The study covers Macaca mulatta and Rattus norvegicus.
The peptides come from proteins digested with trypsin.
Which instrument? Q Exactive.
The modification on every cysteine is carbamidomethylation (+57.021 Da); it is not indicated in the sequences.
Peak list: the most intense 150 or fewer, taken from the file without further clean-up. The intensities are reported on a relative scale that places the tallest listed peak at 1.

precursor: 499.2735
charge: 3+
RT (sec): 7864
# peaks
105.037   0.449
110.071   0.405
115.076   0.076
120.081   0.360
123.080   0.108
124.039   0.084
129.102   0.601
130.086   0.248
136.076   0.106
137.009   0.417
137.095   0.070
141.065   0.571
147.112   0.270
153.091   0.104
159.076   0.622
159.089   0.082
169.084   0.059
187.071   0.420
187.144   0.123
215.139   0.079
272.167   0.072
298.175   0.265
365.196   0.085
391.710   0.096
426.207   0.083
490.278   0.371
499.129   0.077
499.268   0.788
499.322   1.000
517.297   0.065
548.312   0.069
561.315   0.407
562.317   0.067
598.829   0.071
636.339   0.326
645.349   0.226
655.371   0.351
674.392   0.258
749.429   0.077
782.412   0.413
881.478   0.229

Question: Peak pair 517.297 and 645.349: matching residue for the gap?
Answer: They sit 128.052 apart, and that matches glutamine (Q) (residue mass 128.059).

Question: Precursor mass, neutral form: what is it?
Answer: 1494.799 Da [(m/z − 1.00728) × 3].

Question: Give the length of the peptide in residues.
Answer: Residues: 13.

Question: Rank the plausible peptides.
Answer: GELTTLVHQLQEK
Chance of being right: 99%

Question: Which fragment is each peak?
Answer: 147.11 y1, 517.30 y4, 645.35 y5, 782.41 y6, 391.71 y6^2, 881.48 y7, 548.31 y9^2, 598.83 y10^2, 655.37 y11^2, 187.07 b2, 129.10 y1-H2O, 130.09 y1-NH3, 159.08 a2, 110.07 immonium H

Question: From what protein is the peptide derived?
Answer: Kinectin 1 (KTN1, A0A1D5R536, Macaca mulatta), residues 325 to 337 (other genes whose proteins hold it: 1).

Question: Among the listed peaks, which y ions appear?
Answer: y1, y4, y5, y6, y7, y9, y10 and y11.